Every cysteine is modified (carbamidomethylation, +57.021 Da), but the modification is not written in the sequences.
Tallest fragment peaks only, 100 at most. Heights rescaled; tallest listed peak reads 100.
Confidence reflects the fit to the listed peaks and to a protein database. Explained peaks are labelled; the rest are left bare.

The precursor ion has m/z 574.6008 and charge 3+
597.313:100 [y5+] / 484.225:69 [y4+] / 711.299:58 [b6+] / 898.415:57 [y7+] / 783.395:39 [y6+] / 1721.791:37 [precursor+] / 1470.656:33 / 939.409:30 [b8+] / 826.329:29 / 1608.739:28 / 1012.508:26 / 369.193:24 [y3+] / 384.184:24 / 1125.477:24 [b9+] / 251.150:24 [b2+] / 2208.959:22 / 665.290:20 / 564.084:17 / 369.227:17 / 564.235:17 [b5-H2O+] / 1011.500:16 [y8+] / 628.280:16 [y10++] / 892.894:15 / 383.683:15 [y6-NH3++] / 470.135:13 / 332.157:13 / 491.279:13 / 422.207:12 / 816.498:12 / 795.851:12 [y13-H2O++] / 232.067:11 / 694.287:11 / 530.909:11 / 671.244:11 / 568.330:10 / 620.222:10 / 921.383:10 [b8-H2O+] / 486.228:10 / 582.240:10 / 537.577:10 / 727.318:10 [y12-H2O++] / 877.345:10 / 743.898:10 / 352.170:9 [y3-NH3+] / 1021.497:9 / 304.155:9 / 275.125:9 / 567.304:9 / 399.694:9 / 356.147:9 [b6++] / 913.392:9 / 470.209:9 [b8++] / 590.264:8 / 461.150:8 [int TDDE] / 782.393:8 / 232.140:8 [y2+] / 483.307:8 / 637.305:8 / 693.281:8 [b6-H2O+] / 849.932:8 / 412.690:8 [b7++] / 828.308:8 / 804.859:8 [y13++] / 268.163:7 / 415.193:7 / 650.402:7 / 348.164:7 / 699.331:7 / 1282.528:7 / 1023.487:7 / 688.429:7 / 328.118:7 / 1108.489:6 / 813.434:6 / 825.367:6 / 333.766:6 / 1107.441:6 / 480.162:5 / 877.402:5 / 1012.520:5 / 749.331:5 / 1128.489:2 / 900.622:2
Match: LHTDDELN[+0.9840]WLDHGR, probability 0.99
Modifications: deamidation on N8 | Elemental formula: C74H108N22O26 | Theoretical neutral mass: 1720.7805 Da | Precursor error: +0.0 ppm | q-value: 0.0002 | Organism: Homo sapiens | Order taken from the database: T3-D4, D5-E6, G13-R14

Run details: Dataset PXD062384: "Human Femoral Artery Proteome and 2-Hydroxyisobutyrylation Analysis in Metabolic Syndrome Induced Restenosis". Source species: Homo sapiens. Digestion protease: trypsin. The peptides were measured on timsTOF Pro. Where isotope peaks gave a fragment's charge, it was converted to its singly charged m/z.